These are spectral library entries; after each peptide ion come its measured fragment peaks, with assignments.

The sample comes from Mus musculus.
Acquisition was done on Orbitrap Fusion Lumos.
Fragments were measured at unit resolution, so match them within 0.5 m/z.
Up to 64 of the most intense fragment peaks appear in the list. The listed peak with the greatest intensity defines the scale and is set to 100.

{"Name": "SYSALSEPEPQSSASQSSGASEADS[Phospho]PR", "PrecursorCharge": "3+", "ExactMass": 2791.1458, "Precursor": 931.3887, "data": {"138.10": 41, "151.99": 44, "159.11": 20, "175.07": [38, "y1"], "199.04": 33, "224.05": 20, "226.08": 25, "251.14": [31, "b2"], "272.12": [100, "y2"], "304.07": 27, "313.09": [20, "y5 2+"], "313.88": 23, "320.00": [35, "b3-H2O"], "324.28": 22, "339.21": 20, "341.14": [28, "y3-H3PO4"], "390.92": 27, "409.04": [33, "b4"], "496.27": 23, "520.79": 20, "542.39": 23, "563.05": 21, "569.26": 23, "573.28": 26, "575.90": 29, "599.23": 22, "617.77": 21, "619.07": 22, "621.04": 25, "630.96": [28, "y13-H3PO4 2+"], "634.52": 23, "635.80": 36, "643.48": 30, "646.49": 20, "651.62": 20, "664.23": 25, "678.15": 24, "697.24": 30, "701.06": 24, "706.51": 23, "720.32": [26, "b7-H2O"], "727.52": 19, "732.75": 27, "733.83": 24, "738.29": [21, "b7"], "743.46": 33, "751.00": 46, "755.24": 29, "761.00": [38, "b15 2+"], "766.94": 45, "780.94": 20, "788.21": 42, "841.27": [23, "y7"], "846.62": 24, "851.98": 24, "865.49": 32, "871.47": [40, "y9-H3PO4"], "877.69": 24, "940.51": 28, "957.37": 20, "958.47": [23, "y10-H3PO4"], "962.43": 21, "1019.02": 28, "1045.28": [23, "y11-H3PO4"]}}
Posterior probability: 95%